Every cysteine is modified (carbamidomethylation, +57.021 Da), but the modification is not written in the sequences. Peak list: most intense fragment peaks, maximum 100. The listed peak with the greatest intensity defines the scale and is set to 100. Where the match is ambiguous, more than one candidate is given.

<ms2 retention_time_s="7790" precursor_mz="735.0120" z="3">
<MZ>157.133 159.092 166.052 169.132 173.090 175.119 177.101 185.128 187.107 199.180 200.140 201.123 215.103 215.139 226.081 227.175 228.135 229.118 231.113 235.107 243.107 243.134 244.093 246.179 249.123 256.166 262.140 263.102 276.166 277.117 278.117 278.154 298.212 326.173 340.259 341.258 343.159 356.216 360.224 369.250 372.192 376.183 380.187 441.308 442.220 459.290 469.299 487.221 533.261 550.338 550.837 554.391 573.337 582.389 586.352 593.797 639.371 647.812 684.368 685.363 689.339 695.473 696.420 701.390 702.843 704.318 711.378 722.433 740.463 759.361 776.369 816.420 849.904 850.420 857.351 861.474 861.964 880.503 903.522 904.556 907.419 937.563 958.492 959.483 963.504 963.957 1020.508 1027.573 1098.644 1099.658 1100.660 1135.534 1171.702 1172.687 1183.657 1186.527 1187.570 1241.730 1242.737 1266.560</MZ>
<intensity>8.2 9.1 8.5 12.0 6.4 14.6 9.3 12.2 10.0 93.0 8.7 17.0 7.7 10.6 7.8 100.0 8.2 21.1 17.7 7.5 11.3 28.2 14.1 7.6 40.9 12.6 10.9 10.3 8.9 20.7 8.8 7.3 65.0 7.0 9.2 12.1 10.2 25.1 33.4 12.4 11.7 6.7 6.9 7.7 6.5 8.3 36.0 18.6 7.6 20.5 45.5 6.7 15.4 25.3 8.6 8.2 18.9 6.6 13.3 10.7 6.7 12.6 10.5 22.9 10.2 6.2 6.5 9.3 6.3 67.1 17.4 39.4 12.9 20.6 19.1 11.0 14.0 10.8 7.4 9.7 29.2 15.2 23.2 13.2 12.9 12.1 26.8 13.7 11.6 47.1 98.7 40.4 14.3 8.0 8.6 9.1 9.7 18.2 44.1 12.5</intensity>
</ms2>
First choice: EFLDFFW(+31.99)DIAKPEQETR [0.90]
Modifications: dioxidation on W7; Chemical formula: C102H143N23O32; Error: -5.8 ppm; Cleavages seen: 11 of 16; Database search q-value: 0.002; Protein: Myb-binding protein 1A isoform X3 (Mybbp1a, A0A9J7GDD4); Stretches of unproven order: E1-F2, D8-I9, A10-K11, P12-E13, Q14-E15
Peaks accounted for: W immonium 159.092, y1 175.119, a2 249.123, y2 276.166, b2 277.117, b3-18 372.192, y6^2 380.187, b4-18 487.221, y4 533.261, y10^2 593.797, y11^2 702.843, y6 759.361, y12^2 776.369, y13^2 849.904, y14^2 907.419, y8 958.492, y15^2 963.957

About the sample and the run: Sample from Cricetulus griseus. Recorded for this sample: strain: CHO-K1 (monoclonal antibody producing); material: cells; medium: SFM-II; treatment: temperature shift to 31 °C. Digestion enzyme: trypsin. How were the spectra acquired? On Orbitrap Eclipse, using HCD.